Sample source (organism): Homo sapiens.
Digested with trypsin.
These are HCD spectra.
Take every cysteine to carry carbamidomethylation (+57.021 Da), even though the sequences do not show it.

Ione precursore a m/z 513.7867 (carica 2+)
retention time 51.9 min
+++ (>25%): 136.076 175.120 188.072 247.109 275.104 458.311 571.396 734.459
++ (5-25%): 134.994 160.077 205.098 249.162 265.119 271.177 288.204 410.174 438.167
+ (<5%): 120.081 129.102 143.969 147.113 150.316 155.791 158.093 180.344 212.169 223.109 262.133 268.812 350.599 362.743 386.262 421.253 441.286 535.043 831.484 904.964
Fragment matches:
175.12 → y1
288.20 → y2
458.31 → y4
571.40 → y5
734.46 → y6
158.09 → y1-NH3
271.18 → y2-NH3
441.29 → y4-NH3
275.10 → b2-H2O
438.17 → b3-H2O
265.12 → a2
136.08 → immonium Y
Suggested sequence: (+42.01)-SYYLGLLR - very high, 99%
PTMs: acetylation on the N-terminus; Chemical formula: C49H75N11O13; Monoisotopic mass: 1025.5546 Da; Matched intensity: 64%; Cleavages seen: 5 of 7; From protein: Intraflagellar transport protein 74 homolog (IFT74, Q96LB3); Residues: 95-102; Organism: Homo sapiens